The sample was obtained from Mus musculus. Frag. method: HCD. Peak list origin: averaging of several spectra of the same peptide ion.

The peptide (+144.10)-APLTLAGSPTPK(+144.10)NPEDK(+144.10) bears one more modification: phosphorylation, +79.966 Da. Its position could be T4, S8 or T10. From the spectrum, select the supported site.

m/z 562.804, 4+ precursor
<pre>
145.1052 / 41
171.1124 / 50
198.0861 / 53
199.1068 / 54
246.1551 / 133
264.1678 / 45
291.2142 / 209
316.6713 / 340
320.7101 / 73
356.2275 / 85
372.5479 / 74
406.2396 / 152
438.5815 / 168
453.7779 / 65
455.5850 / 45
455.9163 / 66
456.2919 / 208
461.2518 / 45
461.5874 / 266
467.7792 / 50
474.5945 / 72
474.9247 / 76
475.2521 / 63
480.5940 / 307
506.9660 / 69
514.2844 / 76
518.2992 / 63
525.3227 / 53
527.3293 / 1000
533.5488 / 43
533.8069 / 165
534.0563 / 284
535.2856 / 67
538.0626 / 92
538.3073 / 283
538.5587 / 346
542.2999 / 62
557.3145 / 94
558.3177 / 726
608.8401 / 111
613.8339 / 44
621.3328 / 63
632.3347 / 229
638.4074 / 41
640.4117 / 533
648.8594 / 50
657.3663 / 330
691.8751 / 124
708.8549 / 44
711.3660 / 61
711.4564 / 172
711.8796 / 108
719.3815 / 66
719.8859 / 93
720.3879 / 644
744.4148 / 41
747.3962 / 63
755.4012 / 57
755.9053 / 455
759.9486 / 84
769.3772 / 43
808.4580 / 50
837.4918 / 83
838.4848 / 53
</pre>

S8, not T10, is consistent with y9^3 at 438.5815, y8^2 at 608.8401 and y9^2 at 657.3663. Putting the modification on S8 matches b4 at 527.3293, b5 at 640.4117 and b6 at 711.4564; putting it on T4 does not. Site assignment: S8 ((+144.10)-APLTLAGS(+79.97)PTPK(+144.10)NPEDK(+144.10)).

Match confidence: 0.98
Matched peaks:
- 527.3293: b4
- 558.3177: y7^2
- 720.3879: y11-H3PO4^2
- 640.4117: b5
- 755.9053: y12-H3PO4^2
- 538.5587: parent-H3PO4^4+i
- 316.6713: y4^2
- 657.3663: y9^2
- 538.3073: parent-H3PO4^4
- 632.3347: y4
- 291.2142: y1
- 711.4564: b6
- 438.5815: y9^3
- 406.2396: y2
- 691.8751: y10-H3PO4^2
- 608.8401: y8^2
- 759.9486: b13-H3PO4^2
- 837.4918: b8-H3PO4
- 372.5479: y7^3
- 535.2856: y3
- 199.1068: PT internal
- 838.4848: b8-H3PO4+i
- 648.8594: y9-NH3^2
- 171.1124: PT-CO internal
- 769.3772: y11^2